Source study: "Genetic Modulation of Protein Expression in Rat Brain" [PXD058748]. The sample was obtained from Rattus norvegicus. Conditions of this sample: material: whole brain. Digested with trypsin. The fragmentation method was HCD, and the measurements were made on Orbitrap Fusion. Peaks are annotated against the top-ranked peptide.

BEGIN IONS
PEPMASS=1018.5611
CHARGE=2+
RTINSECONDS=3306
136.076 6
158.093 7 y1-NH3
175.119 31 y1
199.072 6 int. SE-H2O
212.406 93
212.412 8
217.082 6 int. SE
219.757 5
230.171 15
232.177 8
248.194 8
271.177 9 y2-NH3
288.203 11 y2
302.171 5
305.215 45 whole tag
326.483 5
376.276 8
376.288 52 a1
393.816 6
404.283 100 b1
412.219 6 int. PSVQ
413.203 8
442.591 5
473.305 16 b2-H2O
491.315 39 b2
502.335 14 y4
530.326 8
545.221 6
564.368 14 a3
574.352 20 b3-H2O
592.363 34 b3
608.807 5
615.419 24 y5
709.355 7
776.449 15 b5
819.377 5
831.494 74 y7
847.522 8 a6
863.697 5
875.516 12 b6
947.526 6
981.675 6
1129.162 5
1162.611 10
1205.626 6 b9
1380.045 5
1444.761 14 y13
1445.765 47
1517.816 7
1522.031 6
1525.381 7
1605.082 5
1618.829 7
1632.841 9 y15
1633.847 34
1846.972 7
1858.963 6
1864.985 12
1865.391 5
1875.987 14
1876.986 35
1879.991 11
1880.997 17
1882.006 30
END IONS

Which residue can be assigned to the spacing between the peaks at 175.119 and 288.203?
The residue mass of leucine or isoleucine (L/I) is 113.084, which matches the gap of 113.084.

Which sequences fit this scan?
[TMTpro]-VSTPSVQSDSEITILR
Confidence: very high, 99%

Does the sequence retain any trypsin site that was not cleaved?
The peptide contains none.